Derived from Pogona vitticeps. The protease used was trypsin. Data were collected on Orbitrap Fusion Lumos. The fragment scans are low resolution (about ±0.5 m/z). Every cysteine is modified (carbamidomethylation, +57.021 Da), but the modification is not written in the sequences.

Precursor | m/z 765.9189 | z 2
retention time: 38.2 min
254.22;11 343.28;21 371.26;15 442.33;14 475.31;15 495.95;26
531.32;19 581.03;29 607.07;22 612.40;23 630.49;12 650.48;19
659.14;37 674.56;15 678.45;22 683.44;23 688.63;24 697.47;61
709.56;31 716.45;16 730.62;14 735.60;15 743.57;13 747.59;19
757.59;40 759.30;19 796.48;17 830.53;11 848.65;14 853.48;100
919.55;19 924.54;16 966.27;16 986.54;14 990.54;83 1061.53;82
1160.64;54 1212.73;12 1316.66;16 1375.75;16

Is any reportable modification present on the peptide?
The answer is no.

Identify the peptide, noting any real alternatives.
LTGVVAHGLAHRYH
Match probability: 99%
Could also be: -

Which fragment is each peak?
- 254.22: b3-H2O
- 343.28: a4
- 371.26: b4
- 442.33: a5
- 475.31: y3
- 495.95: y8++
- 531.32: y9++
- 581.03: y10++
- 607.07: b12++
- 612.40: y4
- 630.49: y11++
- 659.14: y12++
- 678.45: b7
- 683.44: y5
- 688.63: b13++
- 709.56: y13++
- 735.60: b8
- 796.48: y6
- 830.53: b9-H2O
- 848.65: b9
- 853.48: y7
- 919.55: b10
- 990.54: y8
- 1061.53: y9
- 1160.64: y10
- 1212.73: b12
- 1316.66: y12
- 1375.75: b13

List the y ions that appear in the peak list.
y3, y4, y5, y6, y7, y8, y9, y10, y11, y12 and y13.

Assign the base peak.
m/z 853.48, ion y7, the last 7 residues (GLAHRYH), charge 1+.

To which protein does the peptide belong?
Hemoglobin subunit beta-1-like (LOC110078124, A0A6J0TGC1), residues 134 to 147.

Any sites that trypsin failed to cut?
1, C-terminal to R12.